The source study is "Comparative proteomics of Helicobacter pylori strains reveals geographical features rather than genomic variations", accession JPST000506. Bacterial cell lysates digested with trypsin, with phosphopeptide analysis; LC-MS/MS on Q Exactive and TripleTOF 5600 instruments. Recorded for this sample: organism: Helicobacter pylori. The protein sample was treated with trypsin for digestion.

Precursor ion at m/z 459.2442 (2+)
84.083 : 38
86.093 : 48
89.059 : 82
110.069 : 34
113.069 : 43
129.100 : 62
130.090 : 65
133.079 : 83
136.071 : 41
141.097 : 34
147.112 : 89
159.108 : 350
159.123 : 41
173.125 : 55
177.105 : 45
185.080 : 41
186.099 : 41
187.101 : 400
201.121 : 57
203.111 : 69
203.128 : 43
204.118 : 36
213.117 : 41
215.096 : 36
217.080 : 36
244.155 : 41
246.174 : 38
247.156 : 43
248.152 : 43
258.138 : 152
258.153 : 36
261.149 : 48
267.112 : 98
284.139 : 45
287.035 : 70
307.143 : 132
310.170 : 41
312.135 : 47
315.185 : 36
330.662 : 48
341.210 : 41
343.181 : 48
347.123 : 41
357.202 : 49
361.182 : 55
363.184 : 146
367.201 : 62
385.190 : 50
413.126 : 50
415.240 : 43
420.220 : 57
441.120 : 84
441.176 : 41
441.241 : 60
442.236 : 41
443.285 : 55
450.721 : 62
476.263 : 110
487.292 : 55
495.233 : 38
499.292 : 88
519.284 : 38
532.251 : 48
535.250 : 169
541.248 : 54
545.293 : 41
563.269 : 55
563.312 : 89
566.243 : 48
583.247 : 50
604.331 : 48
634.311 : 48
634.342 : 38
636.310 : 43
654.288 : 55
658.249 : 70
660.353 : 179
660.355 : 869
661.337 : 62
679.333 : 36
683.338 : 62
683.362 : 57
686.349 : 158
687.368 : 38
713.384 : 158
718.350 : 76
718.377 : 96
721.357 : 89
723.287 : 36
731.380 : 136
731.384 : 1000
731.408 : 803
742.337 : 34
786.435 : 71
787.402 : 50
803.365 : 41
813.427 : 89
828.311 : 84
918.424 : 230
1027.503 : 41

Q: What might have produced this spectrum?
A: SVAPSISEK - 90%

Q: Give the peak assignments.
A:
- 731.384: y7
- 660.355: y6
- 713.384: y7-18
- 258.138: b3
- 363.184: y3
- 476.263: y4
- 813.427: y8-17
- 147.112: y1
- 563.312: y5
- 129.100: y1-18
- 357.202: y7-18^2+
- 86.093: imm L/I
- 442.236: b5
- 545.293: y5-18

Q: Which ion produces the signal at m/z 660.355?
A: The peak at m/z 660.355 is y6: the last 6 residues (PSISEK), charge 1+.

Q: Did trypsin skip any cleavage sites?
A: No missed sites.

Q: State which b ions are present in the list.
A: b3 and b5.

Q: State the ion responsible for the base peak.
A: m/z 731.384 is labelled y7, which refers to the last 7 residues (APSISEK), charge 1+.